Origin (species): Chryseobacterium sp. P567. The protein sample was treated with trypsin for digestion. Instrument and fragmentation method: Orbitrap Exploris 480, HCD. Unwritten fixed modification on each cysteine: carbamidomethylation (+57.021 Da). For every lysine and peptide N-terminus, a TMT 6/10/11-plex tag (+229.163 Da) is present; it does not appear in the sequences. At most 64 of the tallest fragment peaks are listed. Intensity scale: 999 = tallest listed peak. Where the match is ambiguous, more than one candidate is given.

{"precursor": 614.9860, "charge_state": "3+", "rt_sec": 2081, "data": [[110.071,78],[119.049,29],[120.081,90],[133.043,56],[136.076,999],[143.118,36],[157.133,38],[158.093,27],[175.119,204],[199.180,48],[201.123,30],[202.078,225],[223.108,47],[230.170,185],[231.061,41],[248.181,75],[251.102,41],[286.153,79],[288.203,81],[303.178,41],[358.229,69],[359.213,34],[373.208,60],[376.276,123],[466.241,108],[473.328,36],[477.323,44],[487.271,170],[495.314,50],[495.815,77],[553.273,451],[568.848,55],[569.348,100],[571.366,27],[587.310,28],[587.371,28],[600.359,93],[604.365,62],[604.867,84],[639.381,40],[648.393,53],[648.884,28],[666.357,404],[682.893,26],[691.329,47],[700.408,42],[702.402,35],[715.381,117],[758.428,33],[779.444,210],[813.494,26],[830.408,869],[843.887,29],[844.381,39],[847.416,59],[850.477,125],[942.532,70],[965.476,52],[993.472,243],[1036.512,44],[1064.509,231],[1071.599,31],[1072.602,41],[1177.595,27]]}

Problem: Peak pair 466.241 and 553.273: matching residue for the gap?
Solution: A gap of 87.032 fits serine (S), residue mass 87.032.

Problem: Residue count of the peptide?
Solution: It has 13 residues.

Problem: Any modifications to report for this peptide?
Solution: The answer is no.

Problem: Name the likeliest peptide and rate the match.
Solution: QELDDYALLSYQR
ID confidence: confident

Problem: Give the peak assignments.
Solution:
- 175.119: y1
- 303.178: y2
- 466.241: y3
- 553.273: y4
- 666.357: y5
- 779.444: y6
- 850.477: y7
- 358.229: b1
- 487.271: b2
- 600.359: b3
- 715.381: b4
- 830.408: b5
- 993.472: b6
- 1064.509: b7
- 1177.595: b8
- 158.093: y1-17
- 286.153: y2-17
- 965.476: a6
- 1036.512: a7
- 201.123: LS internal
- 223.108: SY-28 internal
- 231.061: DD internal
- 251.102: SY internal
- 136.076: imm. Y
- 230.170: intact tag

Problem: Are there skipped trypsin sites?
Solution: It has none.